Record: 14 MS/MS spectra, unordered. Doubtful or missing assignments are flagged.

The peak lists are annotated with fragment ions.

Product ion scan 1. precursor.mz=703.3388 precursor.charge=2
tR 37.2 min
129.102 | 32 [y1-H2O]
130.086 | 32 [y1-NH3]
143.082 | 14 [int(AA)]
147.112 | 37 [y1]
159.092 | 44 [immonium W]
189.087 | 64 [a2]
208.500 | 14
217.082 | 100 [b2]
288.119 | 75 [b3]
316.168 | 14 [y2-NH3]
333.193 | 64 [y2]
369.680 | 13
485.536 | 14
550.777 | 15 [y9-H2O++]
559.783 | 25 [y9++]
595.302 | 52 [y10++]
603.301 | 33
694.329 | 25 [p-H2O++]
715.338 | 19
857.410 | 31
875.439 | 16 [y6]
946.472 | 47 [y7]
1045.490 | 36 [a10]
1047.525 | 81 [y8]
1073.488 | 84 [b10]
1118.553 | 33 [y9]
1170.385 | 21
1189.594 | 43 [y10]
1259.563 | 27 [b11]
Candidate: SEAATAQREEWK
How sure: 99%
Taxon: Homo sapiens

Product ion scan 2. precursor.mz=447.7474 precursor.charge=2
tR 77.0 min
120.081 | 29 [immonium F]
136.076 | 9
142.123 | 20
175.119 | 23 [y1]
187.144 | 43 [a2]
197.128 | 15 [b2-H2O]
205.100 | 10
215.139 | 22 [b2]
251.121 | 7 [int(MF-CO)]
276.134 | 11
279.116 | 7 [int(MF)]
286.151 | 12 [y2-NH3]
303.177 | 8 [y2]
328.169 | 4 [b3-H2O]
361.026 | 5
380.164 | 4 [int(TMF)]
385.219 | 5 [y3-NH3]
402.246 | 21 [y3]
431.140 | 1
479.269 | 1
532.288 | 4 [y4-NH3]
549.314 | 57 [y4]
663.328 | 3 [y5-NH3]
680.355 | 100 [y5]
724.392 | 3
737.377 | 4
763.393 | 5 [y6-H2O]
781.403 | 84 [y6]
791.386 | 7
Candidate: ITMFVQR
How sure: 99%
Taxon: Homo sapiens

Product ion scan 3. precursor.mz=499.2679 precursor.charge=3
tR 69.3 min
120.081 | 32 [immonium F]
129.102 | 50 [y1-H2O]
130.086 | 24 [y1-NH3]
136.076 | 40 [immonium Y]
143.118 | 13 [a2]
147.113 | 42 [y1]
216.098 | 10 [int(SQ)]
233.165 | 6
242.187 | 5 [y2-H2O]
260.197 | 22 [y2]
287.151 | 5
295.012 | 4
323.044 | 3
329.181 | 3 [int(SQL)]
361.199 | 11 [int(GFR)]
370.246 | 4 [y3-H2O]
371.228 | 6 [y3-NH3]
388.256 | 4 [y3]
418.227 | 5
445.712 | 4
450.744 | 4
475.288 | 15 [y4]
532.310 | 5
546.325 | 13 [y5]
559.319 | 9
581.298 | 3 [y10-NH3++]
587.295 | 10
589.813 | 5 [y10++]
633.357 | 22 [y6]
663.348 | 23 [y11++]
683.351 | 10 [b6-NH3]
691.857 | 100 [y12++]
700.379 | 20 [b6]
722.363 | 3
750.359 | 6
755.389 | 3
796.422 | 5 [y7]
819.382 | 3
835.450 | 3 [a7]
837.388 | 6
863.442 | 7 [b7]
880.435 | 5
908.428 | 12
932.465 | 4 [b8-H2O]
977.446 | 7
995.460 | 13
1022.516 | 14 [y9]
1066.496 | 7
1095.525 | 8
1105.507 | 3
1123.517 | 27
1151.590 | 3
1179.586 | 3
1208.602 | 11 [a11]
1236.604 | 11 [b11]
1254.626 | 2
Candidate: LGFRPEYSASQLK
How sure: 99%
Taxon: Homo sapiens

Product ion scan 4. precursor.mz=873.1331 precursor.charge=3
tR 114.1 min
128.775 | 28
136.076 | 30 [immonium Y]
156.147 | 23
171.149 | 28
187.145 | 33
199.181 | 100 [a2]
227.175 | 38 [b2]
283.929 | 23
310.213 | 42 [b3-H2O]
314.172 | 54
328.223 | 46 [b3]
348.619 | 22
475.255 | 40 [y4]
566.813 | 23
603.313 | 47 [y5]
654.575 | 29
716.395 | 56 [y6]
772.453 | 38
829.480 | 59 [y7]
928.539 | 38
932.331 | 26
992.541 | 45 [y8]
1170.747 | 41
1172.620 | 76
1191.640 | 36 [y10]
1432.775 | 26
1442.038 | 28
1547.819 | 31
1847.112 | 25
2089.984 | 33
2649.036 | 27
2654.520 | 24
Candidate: IITITGTQDQIQNAQYLLQNS[Formyl]VK
How sure: 40%
Lower-ranked matches: another sequence or form (prob. 60%)

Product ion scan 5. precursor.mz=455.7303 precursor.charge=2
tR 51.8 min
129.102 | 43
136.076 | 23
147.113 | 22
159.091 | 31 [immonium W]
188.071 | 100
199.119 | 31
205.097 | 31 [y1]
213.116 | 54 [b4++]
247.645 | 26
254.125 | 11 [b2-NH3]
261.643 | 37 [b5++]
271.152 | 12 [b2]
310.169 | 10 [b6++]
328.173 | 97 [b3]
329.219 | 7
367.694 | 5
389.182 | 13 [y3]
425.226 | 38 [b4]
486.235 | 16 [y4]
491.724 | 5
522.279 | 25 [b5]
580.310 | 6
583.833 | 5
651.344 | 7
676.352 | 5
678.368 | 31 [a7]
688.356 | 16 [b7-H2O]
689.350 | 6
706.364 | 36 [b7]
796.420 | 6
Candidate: NRGPPPSW
How sure: 99%
Taxon: Homo sapiens

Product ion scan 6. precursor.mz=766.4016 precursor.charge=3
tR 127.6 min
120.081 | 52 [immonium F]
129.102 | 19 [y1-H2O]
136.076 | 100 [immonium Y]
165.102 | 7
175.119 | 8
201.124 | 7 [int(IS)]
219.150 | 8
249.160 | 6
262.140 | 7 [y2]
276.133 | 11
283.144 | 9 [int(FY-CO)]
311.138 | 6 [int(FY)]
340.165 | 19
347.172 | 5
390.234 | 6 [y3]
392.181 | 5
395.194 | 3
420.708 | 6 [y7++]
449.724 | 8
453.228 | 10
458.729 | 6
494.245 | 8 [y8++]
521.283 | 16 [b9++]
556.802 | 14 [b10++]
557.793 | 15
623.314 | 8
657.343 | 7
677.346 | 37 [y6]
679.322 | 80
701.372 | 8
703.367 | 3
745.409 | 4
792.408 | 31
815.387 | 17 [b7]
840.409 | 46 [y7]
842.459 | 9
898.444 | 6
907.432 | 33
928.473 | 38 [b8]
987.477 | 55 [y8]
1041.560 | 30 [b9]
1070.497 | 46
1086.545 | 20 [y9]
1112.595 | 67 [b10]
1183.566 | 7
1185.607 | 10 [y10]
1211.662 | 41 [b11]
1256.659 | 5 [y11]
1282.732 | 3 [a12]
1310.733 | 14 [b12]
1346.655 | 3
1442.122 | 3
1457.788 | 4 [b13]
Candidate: IISS[Formyl]DRDLLAVVFYGTEKDK
How sure: 35%
Lower-ranked matches: IIS[Formyl]SDRDLLAVVFYGTEKDK (prob. 30%); [Formyl]-IISSDRDLLAVVFYGTEKDK (prob. 20%); another sequence or form (prob. 15%)
Taxon: Homo sapiens

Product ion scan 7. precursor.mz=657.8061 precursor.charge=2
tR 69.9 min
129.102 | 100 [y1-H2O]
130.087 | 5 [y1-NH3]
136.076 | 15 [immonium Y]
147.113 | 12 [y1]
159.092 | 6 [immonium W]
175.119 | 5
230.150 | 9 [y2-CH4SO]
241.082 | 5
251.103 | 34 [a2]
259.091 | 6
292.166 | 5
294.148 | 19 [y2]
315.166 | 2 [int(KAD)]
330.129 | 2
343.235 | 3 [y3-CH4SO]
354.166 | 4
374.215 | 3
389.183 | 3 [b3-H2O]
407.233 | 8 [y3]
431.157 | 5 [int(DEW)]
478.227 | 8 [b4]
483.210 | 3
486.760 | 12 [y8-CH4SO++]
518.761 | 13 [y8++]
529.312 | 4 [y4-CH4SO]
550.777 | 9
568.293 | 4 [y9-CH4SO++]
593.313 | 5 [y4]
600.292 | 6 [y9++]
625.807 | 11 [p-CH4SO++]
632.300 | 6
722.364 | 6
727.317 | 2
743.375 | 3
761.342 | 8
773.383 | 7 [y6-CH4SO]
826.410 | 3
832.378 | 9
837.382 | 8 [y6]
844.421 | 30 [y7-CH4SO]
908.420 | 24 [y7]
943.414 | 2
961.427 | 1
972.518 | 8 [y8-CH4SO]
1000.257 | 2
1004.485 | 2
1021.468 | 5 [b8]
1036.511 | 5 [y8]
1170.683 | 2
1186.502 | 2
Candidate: DYKADEWLM[Oxidation]K
How sure: 99%

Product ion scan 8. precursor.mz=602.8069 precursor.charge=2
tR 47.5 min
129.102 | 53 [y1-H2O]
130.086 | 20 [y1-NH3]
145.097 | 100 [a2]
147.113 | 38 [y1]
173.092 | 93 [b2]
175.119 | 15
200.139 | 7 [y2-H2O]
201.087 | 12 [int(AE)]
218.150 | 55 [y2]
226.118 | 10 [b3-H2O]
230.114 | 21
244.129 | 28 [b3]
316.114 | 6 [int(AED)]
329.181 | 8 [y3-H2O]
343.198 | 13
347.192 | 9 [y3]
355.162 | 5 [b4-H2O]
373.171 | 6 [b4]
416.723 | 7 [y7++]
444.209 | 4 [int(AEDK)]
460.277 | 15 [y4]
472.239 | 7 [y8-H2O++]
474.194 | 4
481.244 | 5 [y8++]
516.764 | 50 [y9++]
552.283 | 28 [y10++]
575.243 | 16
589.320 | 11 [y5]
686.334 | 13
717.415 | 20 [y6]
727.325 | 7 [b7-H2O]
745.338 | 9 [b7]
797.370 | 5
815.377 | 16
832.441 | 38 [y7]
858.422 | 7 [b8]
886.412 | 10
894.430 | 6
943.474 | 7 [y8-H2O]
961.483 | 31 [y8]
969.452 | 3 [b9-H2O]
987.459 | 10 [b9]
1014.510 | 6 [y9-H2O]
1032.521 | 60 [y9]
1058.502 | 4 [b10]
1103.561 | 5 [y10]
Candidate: TAAEDKELEAK
How sure: 99%
Taxon: Homo sapiens

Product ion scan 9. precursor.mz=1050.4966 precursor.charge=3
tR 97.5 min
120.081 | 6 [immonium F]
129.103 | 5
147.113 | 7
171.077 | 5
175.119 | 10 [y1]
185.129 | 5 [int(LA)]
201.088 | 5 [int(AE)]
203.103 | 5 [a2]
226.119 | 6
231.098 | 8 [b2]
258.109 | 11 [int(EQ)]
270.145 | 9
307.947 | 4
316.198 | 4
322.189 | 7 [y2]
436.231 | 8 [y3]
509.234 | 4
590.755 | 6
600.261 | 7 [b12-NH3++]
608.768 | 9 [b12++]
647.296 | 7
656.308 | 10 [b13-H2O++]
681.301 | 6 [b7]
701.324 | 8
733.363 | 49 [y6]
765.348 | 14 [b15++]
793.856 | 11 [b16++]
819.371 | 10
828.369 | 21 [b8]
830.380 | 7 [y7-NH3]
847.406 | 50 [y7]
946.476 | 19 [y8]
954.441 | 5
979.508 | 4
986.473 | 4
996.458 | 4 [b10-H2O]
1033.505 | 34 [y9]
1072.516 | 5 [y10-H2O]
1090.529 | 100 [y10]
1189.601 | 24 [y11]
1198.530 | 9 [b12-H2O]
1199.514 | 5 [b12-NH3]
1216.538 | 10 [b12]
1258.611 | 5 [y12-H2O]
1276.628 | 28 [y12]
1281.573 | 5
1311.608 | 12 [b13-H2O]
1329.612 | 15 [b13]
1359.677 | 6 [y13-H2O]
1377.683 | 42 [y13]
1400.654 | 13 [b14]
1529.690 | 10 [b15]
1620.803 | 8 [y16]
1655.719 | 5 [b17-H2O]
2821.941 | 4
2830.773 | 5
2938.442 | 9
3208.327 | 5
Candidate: TEQGGAHFSVSS[Formyl]LAEGSVTSVGSVNPAENFR
How sure: 40%
Lower-ranked matches: TEQGGAHFSVS[Formyl]SLAEGSVTSVGSVNPAENFR (prob. 40%); another sequence or form (prob. 20%)
Taxon: Homo sapiens

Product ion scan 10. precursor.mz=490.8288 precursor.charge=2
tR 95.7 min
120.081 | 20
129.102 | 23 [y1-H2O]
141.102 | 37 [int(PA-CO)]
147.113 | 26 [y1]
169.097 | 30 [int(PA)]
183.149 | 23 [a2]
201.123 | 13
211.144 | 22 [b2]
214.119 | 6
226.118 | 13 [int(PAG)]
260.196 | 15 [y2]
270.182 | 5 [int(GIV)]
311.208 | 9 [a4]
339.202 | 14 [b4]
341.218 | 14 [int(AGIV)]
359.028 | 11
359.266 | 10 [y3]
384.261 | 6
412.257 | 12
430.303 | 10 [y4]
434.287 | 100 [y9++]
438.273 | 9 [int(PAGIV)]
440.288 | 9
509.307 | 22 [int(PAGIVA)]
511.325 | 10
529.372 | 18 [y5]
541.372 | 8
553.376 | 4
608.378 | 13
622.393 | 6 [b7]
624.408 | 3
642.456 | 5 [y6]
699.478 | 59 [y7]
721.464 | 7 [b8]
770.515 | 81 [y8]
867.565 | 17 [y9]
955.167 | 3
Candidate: LPAGIVAVLK
How sure: 99%
Taxon: Homo sapiens

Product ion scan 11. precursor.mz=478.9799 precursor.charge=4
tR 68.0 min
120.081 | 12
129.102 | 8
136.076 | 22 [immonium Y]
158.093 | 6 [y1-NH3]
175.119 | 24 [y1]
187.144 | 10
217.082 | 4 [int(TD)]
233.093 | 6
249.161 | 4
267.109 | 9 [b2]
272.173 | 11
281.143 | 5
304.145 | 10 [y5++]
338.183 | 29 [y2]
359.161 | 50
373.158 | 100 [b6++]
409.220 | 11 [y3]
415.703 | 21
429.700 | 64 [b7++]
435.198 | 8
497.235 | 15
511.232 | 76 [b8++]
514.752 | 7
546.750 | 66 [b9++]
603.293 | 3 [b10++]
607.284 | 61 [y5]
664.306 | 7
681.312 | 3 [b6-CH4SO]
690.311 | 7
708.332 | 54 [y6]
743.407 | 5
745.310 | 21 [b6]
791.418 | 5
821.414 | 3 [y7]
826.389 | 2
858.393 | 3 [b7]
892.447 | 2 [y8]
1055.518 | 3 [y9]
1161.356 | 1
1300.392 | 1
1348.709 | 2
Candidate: HEM[Oxidation]PPHIYAITDT[Dehydrated]AYR
How sure: 45%
Lower-ranked matches: HEM[Oxidation]PPHIYAITD[Dehydrated]TAYR (prob. 40%)
Taxon: Homo sapiens

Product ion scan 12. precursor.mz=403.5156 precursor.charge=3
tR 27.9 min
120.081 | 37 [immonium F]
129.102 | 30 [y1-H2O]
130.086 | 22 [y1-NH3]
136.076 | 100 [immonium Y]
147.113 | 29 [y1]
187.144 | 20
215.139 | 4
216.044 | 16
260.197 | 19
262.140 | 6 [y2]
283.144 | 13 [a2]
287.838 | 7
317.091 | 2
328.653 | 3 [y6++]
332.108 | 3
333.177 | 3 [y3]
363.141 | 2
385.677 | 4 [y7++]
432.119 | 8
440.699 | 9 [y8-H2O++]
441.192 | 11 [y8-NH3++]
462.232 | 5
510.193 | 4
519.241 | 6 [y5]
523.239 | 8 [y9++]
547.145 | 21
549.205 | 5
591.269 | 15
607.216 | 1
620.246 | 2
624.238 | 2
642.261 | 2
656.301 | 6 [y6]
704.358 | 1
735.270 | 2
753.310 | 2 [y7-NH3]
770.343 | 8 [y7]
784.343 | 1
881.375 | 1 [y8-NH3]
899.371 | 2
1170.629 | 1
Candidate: YFQNHDAADK
How sure: 99%
Taxon: Homo sapiens

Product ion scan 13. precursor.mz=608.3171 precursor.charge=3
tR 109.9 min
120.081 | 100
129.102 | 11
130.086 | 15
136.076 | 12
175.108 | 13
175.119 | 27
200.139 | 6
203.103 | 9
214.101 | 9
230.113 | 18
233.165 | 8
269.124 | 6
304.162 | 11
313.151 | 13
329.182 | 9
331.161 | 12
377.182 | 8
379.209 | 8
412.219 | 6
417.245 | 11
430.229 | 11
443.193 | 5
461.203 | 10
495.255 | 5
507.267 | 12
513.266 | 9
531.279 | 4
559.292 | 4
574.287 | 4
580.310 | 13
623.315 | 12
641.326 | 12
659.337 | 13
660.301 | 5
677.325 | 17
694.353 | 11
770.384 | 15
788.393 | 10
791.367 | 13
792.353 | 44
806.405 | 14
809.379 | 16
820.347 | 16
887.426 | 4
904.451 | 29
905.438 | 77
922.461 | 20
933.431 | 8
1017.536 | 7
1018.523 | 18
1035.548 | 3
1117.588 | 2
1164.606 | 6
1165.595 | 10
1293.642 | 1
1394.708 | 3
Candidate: no confident match

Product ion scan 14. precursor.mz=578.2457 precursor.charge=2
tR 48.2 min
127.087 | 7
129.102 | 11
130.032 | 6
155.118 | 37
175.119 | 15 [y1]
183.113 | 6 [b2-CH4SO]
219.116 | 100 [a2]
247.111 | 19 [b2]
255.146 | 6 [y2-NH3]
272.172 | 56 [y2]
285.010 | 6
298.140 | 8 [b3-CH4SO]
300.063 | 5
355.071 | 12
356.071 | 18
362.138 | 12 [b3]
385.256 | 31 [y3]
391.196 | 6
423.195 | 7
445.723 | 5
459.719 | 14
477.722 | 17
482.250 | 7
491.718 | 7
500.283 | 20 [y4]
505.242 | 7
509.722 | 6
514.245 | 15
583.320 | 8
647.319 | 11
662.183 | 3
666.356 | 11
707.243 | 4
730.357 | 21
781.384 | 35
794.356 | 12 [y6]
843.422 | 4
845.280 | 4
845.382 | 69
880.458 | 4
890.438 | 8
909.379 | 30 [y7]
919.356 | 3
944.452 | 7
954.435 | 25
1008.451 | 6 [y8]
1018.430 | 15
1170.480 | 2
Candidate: M[Oxidation]VDMM[Dioxidation]DLPR
How sure: 50%
Lower-ranked matches: M[Oxidation]VDM[Dioxidation]MDLPR (prob. 40%)
Taxon: Homo sapiens

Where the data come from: organism=Homo sapiens. Experimental condition: strain: MDA-MB-231; material: cell lysate; extract: RNA pull-down with biotinylated antisense probe, on-bead tryptic digest. Enzyme used for proteolysis: trypsin. The instrument in this experiment was Orbitrap Exploris 480; ions were fragmented by HCD.